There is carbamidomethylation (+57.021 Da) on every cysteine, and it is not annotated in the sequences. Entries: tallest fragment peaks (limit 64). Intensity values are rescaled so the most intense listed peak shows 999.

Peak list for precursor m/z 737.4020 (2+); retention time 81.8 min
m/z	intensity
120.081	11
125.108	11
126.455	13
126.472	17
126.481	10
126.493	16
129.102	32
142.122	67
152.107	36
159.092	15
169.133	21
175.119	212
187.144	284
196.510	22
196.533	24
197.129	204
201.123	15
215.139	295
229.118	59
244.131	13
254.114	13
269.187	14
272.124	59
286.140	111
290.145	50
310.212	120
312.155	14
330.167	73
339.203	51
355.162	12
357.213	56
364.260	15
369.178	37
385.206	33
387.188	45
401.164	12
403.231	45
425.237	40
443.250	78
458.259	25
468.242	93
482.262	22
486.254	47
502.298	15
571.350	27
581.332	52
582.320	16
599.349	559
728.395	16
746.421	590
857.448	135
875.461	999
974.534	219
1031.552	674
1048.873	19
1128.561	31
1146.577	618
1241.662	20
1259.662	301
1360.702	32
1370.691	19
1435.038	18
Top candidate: LTLDGVEFPVIDR - very strong
Modified residues: none
Formula: C67H108N16O21
Mass error: +1.3 ppm
Explained intensity: 81%
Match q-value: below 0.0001
Neutral mass: 1472.789 Da
Order taken from the database: V6-E7
Assigned peaks: immonium F (120.08), y1+ (175.12), a2+ (187.14), b2-H2O+ (197.13), int LD-CO (201.12), b2+ (215.14), int LD (229.12), int DGV (272.12), int LDG (286.14), y2+ (290.15), b3-H2O+ (310.21), int TLD-H2O (312.16), int TLD (330.17), int LDGV (385.21), int TLDG (387.19), int DGVE (401.16), y3+ (403.23), b4-H2O+ (425.24), b4+ (443.25), b5-H2O+ (482.26), y4+ (502.30), b6-H2O+ (581.33), y5-NH3+ (582.32), y6+ (746.42), b8-H2O+ (857.45), b8+ (875.46), y8+ (974.53), y9+ (1031.55), y10-H2O+ (1128.56), y10+ (1146.58), y11-H2O+ (1241.66), y11+ (1259.66), y12+ (1360.70)

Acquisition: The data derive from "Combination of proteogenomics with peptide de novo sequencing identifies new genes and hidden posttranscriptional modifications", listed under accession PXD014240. The sample was obtained from Sordaria macrospora. The sample: strain: R19027 (wild type); genotype: wild type; genome: PRJNA391581; material: mycelium; time: 7 days; medium: BMM liquid medium; method: trypsin digestion, pH 8. The sample was digested using trypsin.